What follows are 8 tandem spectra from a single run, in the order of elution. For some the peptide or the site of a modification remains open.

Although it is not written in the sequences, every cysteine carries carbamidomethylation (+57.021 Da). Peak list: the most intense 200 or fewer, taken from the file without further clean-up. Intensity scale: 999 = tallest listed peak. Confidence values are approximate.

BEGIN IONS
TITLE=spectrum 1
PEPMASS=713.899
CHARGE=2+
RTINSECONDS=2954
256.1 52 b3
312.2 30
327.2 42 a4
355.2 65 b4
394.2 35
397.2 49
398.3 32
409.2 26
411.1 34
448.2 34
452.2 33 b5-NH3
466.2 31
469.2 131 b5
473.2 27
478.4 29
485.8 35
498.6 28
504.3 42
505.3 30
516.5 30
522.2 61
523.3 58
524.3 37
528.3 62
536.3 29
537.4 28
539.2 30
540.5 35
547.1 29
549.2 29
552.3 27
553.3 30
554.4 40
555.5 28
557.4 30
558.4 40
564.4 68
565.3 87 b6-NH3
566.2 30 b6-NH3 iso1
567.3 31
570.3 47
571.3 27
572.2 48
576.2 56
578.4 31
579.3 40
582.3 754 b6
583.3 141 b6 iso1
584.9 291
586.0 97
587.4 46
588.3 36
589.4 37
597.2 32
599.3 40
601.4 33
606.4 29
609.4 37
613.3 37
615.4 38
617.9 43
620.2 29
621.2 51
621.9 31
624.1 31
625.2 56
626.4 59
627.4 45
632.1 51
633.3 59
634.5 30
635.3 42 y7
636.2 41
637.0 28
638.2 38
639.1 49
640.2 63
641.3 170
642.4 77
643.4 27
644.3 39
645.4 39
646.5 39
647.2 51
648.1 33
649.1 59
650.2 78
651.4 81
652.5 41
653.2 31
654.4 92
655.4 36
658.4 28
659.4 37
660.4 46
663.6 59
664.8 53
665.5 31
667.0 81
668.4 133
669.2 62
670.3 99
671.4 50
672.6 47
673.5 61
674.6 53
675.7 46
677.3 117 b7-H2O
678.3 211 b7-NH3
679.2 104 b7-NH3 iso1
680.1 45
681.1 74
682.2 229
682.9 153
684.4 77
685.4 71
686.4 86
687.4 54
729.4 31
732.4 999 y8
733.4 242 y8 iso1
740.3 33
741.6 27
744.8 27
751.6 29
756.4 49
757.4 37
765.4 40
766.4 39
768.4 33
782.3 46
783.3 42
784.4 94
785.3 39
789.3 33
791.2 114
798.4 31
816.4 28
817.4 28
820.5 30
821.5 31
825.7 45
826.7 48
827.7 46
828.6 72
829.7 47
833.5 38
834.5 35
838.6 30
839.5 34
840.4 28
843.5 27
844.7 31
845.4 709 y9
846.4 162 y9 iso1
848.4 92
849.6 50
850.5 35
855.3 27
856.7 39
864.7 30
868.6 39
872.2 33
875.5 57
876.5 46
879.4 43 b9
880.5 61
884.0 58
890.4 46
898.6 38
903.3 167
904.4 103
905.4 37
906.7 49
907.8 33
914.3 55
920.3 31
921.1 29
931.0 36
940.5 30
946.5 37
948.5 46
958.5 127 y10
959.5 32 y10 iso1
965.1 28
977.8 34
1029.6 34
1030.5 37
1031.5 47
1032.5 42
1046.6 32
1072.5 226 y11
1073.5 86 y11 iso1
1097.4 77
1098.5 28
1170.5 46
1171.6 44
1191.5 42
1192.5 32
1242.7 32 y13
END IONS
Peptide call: (+42.01)-AAAVNIIPSTTGAAK [likely, 75%]

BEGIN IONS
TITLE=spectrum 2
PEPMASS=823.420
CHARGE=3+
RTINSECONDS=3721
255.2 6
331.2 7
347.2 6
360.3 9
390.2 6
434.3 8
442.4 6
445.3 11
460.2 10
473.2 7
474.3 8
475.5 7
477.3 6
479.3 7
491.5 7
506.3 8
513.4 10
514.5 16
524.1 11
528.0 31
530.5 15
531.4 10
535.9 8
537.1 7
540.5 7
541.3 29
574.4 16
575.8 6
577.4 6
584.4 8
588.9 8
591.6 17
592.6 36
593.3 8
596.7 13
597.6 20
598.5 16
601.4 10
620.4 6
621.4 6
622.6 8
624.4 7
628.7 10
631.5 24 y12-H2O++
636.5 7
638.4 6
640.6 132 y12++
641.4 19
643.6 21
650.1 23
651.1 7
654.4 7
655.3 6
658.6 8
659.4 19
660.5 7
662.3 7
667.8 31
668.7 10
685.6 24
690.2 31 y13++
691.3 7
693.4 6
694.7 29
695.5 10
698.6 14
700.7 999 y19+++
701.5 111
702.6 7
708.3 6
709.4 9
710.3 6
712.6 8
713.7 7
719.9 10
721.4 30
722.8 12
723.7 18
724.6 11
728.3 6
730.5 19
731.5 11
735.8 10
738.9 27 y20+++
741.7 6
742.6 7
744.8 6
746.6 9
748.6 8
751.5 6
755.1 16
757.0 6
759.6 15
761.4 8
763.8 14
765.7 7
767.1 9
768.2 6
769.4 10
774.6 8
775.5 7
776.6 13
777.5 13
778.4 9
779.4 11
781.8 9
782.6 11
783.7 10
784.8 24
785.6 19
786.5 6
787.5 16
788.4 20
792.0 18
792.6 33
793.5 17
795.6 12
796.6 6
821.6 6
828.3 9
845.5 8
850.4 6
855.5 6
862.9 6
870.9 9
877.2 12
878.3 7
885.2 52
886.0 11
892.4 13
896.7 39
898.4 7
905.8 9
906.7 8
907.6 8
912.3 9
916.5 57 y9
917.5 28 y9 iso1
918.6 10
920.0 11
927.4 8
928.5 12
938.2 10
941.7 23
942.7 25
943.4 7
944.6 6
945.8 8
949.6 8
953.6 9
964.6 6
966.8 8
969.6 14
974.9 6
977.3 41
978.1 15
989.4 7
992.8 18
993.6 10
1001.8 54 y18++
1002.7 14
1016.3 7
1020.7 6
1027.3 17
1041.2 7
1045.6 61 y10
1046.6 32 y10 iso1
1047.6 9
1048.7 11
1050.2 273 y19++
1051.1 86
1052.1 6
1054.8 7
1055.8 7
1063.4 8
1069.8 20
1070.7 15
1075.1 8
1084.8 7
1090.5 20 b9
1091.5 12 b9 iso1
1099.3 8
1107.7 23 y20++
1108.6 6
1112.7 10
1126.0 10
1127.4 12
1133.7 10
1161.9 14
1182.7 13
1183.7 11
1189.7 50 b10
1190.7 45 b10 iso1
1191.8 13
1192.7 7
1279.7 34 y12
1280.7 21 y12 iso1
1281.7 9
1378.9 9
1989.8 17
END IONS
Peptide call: (+27.99)-LLDPPLHEFVPHEDAAQAELAK [very likely, 85%]

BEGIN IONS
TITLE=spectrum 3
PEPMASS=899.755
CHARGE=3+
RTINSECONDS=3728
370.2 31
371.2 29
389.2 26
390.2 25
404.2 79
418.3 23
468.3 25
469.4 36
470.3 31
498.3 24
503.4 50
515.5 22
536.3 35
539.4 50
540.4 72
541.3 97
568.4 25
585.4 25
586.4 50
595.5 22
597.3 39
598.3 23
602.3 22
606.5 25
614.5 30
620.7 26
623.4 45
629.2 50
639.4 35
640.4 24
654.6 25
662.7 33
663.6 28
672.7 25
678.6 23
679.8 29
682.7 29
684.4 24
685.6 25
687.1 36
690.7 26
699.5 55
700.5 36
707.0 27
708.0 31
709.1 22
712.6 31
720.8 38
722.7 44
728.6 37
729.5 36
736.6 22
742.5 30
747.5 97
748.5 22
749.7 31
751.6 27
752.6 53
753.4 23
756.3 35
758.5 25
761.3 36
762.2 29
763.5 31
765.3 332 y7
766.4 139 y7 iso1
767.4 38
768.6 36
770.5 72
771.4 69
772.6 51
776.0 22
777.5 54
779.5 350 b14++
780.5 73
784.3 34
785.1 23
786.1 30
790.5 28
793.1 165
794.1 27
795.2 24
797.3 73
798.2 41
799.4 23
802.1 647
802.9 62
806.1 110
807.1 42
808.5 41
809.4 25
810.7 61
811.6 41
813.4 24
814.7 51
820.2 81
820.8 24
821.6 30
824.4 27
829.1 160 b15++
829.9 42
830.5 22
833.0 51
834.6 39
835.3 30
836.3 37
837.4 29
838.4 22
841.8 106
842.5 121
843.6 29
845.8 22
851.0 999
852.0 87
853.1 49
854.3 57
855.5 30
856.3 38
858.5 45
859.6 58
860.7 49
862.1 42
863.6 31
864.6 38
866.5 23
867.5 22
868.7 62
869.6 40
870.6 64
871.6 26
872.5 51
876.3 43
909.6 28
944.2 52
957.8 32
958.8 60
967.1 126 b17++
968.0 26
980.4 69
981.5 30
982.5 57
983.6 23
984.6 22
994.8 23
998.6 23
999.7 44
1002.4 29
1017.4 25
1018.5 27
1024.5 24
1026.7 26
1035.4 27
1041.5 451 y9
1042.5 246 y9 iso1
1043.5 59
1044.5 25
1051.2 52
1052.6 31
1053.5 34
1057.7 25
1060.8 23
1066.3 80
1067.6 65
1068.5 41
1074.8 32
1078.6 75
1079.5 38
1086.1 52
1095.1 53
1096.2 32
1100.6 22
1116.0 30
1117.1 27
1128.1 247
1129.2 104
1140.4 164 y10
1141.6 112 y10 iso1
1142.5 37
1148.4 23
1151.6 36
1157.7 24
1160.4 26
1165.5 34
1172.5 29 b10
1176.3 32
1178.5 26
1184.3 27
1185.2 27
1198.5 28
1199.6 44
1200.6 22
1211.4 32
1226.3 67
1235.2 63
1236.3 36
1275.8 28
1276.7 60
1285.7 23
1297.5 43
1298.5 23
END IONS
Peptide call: (+27.99)-AYHEQLSVSEISNAVFEPASMMTK [long shot, 20%]; or AYHEQLSVSEIS(+27.99)NAVFEPASMMTK [long shot, 10%]; or AYHEQLS(+27.99)VSEISNAVFEPASMMTK [long shot, 5%]
Positional isomers that this scan does not fully resolve.

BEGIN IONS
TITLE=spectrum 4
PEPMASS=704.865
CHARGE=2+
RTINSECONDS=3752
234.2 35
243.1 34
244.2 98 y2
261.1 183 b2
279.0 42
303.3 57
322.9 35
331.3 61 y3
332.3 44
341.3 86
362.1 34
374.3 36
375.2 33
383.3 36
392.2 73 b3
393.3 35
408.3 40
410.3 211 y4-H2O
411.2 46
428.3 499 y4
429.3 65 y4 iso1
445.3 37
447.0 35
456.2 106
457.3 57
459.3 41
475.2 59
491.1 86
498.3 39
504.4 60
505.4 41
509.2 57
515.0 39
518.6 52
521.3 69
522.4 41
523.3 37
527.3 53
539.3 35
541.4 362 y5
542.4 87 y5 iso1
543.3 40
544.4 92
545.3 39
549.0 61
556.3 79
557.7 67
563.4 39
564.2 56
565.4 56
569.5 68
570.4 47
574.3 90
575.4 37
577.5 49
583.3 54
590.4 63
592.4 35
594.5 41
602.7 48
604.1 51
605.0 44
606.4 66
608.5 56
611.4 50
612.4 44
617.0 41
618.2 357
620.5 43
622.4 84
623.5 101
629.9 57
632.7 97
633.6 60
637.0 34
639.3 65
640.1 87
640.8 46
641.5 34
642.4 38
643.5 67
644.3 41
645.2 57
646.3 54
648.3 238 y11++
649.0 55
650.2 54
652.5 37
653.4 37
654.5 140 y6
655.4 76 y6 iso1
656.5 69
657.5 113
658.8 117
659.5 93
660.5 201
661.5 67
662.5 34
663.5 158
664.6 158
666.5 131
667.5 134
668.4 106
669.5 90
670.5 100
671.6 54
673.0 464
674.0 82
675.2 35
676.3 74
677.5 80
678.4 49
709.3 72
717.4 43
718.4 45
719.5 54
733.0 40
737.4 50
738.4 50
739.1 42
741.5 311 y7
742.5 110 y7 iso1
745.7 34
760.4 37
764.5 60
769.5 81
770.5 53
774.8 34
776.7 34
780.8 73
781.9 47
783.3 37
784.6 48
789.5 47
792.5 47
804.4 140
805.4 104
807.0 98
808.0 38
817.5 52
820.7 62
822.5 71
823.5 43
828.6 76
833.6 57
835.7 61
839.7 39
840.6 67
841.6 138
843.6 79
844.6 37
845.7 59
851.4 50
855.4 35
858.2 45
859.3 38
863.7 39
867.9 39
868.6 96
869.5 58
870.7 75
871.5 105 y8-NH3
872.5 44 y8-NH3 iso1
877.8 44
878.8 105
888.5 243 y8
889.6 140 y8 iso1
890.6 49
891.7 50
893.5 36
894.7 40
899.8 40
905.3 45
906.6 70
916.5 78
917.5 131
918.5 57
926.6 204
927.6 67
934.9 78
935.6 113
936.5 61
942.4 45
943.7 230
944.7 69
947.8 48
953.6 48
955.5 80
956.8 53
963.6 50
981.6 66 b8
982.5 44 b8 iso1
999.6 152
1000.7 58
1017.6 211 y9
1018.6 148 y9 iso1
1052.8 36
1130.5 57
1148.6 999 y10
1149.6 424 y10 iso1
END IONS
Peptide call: IM(+15.99)MT(+27.99)FSIIPSPK [likely, 75%]; or IM(+15.99)MTFS(+27.99)IIPSPK [long shot, 15%]
Positional isomers that this scan does not fully resolve.

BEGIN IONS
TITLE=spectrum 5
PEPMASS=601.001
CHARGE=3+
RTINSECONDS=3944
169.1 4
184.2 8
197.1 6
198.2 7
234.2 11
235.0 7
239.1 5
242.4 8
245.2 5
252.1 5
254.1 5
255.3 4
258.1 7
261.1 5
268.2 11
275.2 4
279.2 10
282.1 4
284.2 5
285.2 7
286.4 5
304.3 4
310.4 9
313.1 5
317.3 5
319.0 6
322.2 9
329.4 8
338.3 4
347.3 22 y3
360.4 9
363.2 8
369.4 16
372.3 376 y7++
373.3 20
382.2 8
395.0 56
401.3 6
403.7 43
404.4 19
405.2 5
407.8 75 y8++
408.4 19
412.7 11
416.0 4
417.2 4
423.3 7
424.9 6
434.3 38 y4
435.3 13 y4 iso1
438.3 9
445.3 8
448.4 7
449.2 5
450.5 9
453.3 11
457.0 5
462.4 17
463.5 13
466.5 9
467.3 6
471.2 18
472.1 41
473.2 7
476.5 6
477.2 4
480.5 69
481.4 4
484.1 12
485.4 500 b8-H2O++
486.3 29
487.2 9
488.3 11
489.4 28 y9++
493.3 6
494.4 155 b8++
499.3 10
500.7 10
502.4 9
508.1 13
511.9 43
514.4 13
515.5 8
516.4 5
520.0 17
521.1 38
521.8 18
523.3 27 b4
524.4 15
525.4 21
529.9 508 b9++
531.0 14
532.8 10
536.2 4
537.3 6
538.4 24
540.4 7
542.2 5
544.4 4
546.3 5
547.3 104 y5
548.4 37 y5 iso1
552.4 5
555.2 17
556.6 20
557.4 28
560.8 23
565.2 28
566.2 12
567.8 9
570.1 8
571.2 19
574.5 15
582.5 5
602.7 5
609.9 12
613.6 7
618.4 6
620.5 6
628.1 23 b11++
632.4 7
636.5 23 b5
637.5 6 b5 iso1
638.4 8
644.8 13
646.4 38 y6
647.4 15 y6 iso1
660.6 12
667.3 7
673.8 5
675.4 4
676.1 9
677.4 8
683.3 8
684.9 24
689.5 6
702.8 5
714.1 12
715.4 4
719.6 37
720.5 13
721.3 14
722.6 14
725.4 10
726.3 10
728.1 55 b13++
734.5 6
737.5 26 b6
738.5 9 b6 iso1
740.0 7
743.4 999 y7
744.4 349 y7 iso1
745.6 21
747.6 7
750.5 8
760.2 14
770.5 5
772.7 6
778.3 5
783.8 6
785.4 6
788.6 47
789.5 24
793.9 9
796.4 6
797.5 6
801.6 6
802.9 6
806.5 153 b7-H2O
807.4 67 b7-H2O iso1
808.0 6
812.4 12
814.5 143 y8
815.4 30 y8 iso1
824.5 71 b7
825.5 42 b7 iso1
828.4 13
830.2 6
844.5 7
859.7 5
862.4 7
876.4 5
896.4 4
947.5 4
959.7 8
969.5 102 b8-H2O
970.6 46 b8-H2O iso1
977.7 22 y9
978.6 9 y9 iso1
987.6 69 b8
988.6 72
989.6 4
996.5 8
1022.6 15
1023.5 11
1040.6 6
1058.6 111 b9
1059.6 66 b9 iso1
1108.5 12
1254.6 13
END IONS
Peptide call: (+26.02)-IHFVLTSYAPVISAEK [likely, 75%]

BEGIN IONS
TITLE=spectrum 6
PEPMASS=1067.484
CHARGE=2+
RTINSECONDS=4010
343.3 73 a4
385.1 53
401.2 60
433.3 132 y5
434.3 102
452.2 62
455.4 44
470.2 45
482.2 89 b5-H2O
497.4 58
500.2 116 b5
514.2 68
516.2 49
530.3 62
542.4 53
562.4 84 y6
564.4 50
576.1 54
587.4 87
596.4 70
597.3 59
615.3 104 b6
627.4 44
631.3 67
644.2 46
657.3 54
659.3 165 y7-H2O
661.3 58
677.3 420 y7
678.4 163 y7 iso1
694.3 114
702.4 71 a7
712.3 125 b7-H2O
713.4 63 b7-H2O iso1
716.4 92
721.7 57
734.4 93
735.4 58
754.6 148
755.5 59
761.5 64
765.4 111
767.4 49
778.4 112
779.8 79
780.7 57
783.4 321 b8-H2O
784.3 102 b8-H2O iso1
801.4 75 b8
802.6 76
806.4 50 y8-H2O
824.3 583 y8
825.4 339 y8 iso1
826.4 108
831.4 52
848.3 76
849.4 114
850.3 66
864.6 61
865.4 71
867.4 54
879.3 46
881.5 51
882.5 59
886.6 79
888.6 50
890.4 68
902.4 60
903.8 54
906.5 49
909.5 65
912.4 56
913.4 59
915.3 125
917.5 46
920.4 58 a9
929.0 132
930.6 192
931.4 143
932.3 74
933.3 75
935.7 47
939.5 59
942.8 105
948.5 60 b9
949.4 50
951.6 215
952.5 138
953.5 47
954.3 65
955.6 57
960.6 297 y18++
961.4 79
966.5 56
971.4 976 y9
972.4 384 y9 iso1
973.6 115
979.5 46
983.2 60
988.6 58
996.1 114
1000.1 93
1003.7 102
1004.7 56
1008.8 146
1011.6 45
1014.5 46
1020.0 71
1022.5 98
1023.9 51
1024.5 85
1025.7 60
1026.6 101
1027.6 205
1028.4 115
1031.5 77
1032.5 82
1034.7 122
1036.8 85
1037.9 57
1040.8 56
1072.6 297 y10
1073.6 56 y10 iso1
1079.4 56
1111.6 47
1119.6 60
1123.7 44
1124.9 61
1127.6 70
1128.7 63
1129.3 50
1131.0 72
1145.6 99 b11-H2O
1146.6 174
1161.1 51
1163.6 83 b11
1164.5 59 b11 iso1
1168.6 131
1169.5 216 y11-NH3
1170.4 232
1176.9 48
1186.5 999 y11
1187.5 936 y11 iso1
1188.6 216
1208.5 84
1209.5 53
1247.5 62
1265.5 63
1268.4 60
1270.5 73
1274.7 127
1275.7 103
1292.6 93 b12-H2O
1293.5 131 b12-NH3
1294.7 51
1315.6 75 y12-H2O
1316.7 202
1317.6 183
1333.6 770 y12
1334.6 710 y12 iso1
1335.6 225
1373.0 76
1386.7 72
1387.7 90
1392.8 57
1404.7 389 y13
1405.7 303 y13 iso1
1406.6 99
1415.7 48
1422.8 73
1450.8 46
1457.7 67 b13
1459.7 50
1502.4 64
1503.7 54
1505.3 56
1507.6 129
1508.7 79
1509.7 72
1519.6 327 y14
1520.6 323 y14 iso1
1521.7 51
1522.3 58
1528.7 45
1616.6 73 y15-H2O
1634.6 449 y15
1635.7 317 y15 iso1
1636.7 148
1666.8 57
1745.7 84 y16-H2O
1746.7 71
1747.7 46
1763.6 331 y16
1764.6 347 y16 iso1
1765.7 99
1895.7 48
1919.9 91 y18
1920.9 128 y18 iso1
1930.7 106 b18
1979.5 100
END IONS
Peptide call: TIGVEDDAFNTFFS(+27.99)ETGAGK [very likely, 85%]

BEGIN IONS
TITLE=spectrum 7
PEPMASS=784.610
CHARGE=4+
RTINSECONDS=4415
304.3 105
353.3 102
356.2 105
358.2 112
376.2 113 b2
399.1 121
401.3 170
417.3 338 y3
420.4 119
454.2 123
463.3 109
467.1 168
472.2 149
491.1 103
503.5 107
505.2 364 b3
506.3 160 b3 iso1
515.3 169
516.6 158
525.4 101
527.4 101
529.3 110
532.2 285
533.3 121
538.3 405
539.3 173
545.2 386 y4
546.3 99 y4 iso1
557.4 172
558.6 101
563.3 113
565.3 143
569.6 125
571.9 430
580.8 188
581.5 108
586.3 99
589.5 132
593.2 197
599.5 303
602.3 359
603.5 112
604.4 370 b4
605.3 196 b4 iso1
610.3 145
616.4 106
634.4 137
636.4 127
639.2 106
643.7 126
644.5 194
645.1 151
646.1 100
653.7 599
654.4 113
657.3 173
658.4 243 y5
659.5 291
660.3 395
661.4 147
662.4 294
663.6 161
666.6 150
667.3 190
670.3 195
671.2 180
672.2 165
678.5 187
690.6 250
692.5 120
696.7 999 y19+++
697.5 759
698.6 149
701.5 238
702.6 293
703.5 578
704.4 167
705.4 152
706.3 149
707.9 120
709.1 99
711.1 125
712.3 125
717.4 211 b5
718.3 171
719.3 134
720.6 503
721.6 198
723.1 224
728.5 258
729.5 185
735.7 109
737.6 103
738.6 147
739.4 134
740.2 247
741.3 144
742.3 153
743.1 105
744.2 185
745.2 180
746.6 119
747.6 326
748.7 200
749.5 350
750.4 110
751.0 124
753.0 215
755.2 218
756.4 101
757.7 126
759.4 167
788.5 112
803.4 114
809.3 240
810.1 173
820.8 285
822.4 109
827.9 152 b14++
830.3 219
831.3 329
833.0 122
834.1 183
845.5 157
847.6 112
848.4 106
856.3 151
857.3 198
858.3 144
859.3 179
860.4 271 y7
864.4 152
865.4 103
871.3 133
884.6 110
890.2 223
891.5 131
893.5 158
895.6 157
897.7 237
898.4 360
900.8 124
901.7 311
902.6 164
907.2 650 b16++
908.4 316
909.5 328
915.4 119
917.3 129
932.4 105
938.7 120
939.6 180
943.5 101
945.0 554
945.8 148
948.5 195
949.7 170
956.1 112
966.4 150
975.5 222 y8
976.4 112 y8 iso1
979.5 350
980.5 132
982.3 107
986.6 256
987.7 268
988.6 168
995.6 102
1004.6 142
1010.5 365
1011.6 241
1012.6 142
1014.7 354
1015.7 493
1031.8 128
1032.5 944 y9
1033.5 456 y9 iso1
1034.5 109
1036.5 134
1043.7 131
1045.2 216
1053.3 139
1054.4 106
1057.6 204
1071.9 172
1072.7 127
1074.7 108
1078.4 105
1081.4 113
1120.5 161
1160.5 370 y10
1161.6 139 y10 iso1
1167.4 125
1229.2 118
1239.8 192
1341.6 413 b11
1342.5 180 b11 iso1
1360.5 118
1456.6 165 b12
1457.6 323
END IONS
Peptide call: (+42.01)-FWEVISDEHGVDPTGTYQGDSDLQLER [likely, 80%]

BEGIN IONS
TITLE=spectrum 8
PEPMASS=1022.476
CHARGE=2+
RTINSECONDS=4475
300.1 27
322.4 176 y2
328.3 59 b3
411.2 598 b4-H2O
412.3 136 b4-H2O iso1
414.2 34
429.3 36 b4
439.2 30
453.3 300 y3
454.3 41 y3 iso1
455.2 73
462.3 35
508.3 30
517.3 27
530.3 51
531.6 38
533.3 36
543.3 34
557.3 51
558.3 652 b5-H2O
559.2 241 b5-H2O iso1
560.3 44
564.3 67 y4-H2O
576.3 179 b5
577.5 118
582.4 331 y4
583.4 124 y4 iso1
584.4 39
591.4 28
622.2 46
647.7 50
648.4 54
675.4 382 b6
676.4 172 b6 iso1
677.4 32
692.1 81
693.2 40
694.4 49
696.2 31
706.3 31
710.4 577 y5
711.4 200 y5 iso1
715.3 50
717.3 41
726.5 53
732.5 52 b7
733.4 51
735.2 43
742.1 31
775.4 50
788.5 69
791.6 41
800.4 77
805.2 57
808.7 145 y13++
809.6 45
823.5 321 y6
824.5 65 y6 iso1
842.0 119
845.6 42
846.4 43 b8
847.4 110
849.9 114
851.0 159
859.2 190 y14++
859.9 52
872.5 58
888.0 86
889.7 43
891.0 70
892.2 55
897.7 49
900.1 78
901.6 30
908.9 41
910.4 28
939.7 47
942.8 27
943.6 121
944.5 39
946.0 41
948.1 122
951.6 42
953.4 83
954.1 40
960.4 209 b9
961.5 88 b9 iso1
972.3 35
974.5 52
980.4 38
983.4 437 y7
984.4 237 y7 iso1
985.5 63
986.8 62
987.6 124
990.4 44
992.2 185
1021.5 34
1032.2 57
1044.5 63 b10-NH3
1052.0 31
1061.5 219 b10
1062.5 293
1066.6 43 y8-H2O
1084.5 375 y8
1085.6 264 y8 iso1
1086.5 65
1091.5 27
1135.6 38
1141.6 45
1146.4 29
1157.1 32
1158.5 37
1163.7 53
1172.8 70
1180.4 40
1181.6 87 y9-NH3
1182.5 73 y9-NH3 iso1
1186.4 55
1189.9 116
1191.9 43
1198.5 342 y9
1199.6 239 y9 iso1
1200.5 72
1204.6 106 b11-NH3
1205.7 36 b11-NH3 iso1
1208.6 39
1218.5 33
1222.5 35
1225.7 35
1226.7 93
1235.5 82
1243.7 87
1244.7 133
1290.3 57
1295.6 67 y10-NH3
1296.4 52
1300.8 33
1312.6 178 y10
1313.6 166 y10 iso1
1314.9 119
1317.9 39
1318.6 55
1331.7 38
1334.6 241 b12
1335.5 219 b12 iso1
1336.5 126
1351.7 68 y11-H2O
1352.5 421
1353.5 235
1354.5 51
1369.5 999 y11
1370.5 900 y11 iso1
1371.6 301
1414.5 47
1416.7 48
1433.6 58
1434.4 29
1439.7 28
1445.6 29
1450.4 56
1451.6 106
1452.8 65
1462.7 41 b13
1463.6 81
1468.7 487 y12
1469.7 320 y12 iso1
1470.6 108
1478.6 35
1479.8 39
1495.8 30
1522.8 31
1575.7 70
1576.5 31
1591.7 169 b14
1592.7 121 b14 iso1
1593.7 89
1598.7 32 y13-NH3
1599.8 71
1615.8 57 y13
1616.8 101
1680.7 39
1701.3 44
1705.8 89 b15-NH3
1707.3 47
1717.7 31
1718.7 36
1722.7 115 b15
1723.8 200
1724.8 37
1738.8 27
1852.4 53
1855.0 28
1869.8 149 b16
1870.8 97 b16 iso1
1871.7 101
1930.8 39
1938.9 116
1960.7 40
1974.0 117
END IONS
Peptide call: (+26.02)-MAVTFVGNNTCIQEMFR [very likely, 85%]

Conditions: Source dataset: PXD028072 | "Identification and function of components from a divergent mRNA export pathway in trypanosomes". The sample comes from Trypanosoma cruzi Dm28c. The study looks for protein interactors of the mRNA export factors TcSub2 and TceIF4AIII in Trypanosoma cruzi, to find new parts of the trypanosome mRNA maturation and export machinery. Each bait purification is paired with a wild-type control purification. Cleavage enzyme: trypsin. For these measurements the instrument was LTQ Orbitrap XL ETD. The fragment scans are low resolution (about ±0.5 m/z).